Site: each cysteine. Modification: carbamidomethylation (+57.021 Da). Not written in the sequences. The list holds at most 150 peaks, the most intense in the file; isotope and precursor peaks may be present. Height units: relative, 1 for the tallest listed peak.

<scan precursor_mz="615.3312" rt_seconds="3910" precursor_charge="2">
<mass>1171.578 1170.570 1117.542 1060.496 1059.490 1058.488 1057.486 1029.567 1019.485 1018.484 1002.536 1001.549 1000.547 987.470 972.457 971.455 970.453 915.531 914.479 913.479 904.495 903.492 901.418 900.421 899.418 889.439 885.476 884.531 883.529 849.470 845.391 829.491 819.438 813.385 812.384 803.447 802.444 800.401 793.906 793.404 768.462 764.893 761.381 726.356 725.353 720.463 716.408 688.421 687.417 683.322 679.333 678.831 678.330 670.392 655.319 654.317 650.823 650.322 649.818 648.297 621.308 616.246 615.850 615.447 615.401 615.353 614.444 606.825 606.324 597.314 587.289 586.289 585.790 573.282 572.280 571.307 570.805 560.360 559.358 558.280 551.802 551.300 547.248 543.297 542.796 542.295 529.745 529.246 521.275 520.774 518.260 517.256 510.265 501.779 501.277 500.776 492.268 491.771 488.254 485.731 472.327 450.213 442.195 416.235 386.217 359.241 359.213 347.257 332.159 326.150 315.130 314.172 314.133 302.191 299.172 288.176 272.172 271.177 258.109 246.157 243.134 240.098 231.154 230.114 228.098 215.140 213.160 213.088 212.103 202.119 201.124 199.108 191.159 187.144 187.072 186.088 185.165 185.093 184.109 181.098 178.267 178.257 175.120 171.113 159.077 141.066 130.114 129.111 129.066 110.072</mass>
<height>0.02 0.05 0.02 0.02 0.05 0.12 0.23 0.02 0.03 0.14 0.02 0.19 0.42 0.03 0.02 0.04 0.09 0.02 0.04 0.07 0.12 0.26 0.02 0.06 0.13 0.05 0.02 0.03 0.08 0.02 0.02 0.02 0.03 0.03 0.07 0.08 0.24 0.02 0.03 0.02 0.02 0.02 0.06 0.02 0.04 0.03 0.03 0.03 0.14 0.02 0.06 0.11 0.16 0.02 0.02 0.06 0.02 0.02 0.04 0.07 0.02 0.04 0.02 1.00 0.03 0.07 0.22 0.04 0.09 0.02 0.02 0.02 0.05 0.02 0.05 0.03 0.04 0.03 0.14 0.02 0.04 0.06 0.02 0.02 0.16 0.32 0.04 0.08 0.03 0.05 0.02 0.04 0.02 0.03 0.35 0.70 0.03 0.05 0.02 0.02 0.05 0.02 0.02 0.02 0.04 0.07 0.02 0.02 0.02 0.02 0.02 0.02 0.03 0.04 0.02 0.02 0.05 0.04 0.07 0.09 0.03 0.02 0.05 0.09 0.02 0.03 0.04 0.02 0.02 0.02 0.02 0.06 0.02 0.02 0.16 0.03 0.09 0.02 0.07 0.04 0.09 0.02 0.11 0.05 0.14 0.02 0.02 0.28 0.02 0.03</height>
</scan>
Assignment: AGTPTDQSLIAR (99%)
Elemental formula: C51H88N16O19; Monoisotopic mass: 1228.6412 Da; Bonds covered: 10 of 11; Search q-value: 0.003; Neutral mass: 1228.648 Da; Order not shown by the fragments: A1-G2
Fragment matches: 500.776 (y9++), 1000.547 (y9+), 501.277 (y9++ isotope), 542.295 (y10-H2O++), 903.492 (y8+), 802.444 (y7+), 1001.549 (y9+ isotope), 542.796 (y10-H2O++ isotope), 559.358 (y5+), 159.077 (GT internal), 687.417 (y6+), 904.495 (y8+ isotope), 175.120 (y1+), 606.324 (p-H2O++), 246.157 (y2+), 230.114 (b3+), 803.447 (y7+ isotope), 359.241 (y3+), 199.108 (TP internal), 551.300 (y10++), 171.113 (TP-CO internal), 491.771 (y9-H2O++), 472.327 (y4+), 570.805 (y11-H2O++), 606.825 (p-H2O++ isotope), 551.802 (y10++ isotope), 181.098 (TP-H2O internal), 688.421 (y6+ isotope), 571.307 (y11-H2O++ isotope), 314.133 (PTD internal), 560.360 (y5+ isotope), 492.268 (y9-H2O++ isotope), 501.779 (y9++ 2nd isotope), 212.103 (b3-H2O+), 129.066 (b2+), 442.195 (PTDQ internal), 141.066 (GT-H2O internal), 201.124 (SL internal), 885.476 (y8-H2O+), 202.119 (a3+), 543.297 (y10-H2O++ 2nd isotope), 670.392 (y6-NH3+)
Probable second peptide in the scan: IEAACIPDNAR/2 at m/z 615.30, with 243.134 (b2+), 314.172 (b3+), 572.280 (y5+), 845.391 (y7+), 987.470 (y9+)

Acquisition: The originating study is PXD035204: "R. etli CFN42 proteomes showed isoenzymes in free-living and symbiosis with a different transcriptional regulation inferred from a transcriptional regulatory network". Origin (species): Rhizobium etli CFN 42. Sample conditions: strain: CFN42; material: free-living cells; setting: free-living culture; time: 6 h growth; medium: minimal medium with ammonium chloride and succinate. Enzyme: trypsin. For these measurements the instrument was LTQ and fragmentation was done by HCD.